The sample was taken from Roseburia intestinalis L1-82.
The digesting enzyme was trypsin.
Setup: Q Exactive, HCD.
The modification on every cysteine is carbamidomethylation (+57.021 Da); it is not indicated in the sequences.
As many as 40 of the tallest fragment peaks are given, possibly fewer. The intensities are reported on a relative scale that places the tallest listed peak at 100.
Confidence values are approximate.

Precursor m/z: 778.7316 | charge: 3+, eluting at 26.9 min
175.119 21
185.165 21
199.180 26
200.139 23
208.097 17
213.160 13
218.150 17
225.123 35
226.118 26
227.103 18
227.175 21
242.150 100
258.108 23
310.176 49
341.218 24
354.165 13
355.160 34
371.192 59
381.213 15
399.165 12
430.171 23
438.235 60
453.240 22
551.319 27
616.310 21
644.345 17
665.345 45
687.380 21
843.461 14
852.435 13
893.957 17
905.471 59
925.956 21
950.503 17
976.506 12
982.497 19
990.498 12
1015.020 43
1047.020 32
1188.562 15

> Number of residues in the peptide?
A total of 20 residues.

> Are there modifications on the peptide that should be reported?
Yes, it has oxidation on M5.

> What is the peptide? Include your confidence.
IQEIM(ox)NTLRDQAPQEIGAYK
Certainty: 0.99

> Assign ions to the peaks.
225.123 b2-NH3, 226.118 int PQ, 242.150 b2, 258.108 int QE, 310.176 y2, 354.165 b3-NH3, 355.160 int PQE, 371.192 b3, 381.213 y3, 438.235 y4, 453.240 y8++, 551.319 y5, 852.435 y15++, 893.957 y16-CH4SO++, 905.471 y8, 925.956 y16++, 950.503 y17-CH4SO++, 976.506 y9, 982.497 y17++, 1015.020 y18-CH4SO++, 1047.020 y18++

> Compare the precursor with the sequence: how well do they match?
The theoretical value, m/z 778.7301, yields a relative error of +1.9 ppm.

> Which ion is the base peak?
The ion b2 accounts for m/z 242.150: the first 2 residues (IQ), charge 1+.

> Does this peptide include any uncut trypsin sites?
1 missed, following R9.

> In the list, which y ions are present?
y2, y3, y4, y5, y8, y9, y15, y16, y17 and y18.